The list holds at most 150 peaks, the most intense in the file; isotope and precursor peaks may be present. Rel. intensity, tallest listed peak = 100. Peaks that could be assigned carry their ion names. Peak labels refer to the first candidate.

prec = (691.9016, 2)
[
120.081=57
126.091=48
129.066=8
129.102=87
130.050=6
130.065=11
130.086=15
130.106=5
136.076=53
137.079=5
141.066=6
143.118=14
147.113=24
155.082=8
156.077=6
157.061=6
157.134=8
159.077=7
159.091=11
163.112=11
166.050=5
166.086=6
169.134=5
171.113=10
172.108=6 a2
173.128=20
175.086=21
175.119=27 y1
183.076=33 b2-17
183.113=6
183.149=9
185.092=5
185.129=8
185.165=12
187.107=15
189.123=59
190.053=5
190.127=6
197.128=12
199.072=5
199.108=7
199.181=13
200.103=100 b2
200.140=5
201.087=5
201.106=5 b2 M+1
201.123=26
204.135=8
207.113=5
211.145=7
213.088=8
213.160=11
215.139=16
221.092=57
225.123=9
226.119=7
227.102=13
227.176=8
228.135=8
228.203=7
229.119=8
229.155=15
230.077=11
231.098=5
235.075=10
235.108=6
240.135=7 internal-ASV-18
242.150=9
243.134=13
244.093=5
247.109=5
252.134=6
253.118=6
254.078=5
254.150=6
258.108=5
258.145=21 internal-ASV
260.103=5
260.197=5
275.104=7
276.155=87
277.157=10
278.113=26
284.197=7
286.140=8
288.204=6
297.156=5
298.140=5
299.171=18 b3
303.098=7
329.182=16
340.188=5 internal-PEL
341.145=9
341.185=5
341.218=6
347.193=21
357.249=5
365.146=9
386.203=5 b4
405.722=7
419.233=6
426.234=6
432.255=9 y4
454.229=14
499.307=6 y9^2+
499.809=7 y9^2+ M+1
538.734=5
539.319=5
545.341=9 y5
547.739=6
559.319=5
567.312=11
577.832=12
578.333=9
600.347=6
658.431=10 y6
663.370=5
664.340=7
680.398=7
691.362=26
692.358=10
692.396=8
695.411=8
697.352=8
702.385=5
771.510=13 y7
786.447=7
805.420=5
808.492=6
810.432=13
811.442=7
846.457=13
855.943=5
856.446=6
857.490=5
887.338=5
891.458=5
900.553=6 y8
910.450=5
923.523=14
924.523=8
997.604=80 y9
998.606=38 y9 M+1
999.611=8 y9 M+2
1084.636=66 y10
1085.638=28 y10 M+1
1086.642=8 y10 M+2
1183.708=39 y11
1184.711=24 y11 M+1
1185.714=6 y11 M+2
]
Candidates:
#1 AQVSPELLLASVR (very strong, 99%)
PTMs: none; Precursor mass error: -3.1 ppm; Species: Homo sapiens

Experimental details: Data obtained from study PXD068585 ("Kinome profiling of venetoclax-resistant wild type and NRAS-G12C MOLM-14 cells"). Sample origin: Homo sapiens. Experimental condition: strain: MOLM-14; material: cells; genotype: NRAS G12C; extract: multiplexed kinase inhibitor bead enrichment. Digested with trypsin. Precursors were fragmented using HCD; instrument: Q Exactive HF.